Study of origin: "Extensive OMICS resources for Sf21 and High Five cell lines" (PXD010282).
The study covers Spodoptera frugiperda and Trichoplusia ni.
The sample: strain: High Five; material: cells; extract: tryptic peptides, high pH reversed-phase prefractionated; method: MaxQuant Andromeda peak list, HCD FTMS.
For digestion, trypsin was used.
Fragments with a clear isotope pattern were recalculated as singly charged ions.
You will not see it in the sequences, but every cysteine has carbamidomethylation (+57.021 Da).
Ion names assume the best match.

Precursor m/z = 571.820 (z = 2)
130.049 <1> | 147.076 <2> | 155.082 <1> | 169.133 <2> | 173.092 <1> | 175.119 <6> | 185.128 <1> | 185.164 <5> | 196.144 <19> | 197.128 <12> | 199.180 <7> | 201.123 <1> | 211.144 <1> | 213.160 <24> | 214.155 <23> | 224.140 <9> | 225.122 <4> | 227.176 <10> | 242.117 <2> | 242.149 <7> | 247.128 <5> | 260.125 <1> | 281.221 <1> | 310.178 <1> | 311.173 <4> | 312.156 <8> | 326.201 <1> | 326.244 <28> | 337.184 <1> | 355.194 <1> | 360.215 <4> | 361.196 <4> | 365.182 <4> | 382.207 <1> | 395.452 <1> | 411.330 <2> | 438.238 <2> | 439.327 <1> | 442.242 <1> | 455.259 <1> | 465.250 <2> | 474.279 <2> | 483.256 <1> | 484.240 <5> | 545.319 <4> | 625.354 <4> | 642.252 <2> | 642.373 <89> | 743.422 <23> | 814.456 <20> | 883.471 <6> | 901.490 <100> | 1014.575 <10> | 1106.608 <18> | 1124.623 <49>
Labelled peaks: [(175.119, "y(1)"), (361.196, "y(2)"), (474.279, "y(3)"), (545.319, "y(4)"), (642.373, "y(5)"), (743.422, "y(6)"), (814.456, "y(7)"), (901.490, "y(8)"), (1014.575, "y(9)"), (242.149, "b(2)"), (883.471, "y(8)-H2O"), (442.242, "y(8)-H2O 2+"), (224.140, "b(2)-H2O"), (225.122, "b(2)-NH3"), (311.173, "b(3)-H2O"), (312.156, "b(3)-NH3"), (382.207, "b(4)-H2O"), (483.256, "b(5)-H2O"), (484.240, "b(5)-NH3"), (214.155, "a(2)"), (155.082, "internal AT-H2O"), (173.092, "internal AT"), (185.128, "internal AL"), (201.123, "internal LS"), (260.125, "internal SAT")]
Candidates, best first:
#1 QLSATPALWR (confidence 99%)
Mods: none | Calculated mass: 1141.6244 Da | Share of listed intensity explained: 61%